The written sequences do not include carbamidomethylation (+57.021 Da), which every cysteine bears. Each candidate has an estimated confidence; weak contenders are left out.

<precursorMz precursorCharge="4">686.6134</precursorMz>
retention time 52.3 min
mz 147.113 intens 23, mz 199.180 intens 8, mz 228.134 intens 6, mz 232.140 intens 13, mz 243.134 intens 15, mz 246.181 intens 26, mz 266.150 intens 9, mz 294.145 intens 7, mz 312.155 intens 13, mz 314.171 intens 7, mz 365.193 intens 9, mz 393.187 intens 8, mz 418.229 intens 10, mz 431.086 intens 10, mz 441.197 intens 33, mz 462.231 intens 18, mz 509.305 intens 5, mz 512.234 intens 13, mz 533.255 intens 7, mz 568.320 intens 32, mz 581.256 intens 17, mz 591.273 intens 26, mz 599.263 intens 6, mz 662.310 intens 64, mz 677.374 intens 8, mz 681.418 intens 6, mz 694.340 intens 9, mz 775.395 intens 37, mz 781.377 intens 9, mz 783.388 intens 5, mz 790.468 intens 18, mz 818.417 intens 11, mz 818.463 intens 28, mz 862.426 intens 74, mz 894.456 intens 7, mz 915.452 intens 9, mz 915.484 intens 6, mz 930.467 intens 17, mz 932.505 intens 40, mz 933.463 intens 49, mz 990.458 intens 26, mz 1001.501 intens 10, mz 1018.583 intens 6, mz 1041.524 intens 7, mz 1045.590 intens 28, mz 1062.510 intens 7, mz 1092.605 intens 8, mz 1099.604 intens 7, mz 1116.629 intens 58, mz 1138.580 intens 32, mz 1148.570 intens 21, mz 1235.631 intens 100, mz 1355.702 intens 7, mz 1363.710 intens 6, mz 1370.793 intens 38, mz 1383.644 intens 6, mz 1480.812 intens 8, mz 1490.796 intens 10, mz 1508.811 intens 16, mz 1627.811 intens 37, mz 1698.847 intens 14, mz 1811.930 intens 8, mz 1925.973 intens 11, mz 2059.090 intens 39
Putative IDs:
- RKPADLHNLAPGTHPPFLTFN(+0.98)GDVK: 0.98
Chemical formula: C125H191N35O35; Share of listed intensity explained: 52%; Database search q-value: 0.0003; Taxon: Homo sapiens; Observed mass: 2742.424 Da; Order not fixed by the main ion series: R1-D5, L6-H7, P11-H14, T19-F20, G22-D23
Explained peaks: 147.11 -> y(1) | 228.13 -> internal NL | 246.18 -> y(2) | 365.19 -> internal LHN | 393.19 -> internal PGTH | 418.23 -> y(4) | 533.26 -> y(5) | 568.32 -> b(5) | 662.31 -> y(6)-H2O | 677.37 -> b(13)-H2O++ | 781.38 -> y(7) | 790.47 -> a(7) | 818.46 -> b(7) | 894.46 -> y(8) | 915.48 -> b(8)-NH3 | 932.51 -> b(8) | 1041.52 -> y(9) | 1045.59 -> b(9) | 1099.60 -> b(10)-NH3 | 1116.63 -> b(10) | 1138.58 -> y(10) | 1235.63 -> y(11) | 1480.81 -> a(14) | 1490.80 -> b(14)-H2O | 1508.81 -> b(14) | 1627.81 -> y(15) | 1698.85 -> y(16) | 1811.93 -> y(17) | 1925.97 -> y(18)

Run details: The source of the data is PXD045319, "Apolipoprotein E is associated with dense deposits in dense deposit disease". This sample is of Homo sapiens origin. Sample details: material: laser-microdissected glomeruli (FFPE kidney biopsy); clinical group: C3 glomerulonephritis. Proteolysis: trypsin.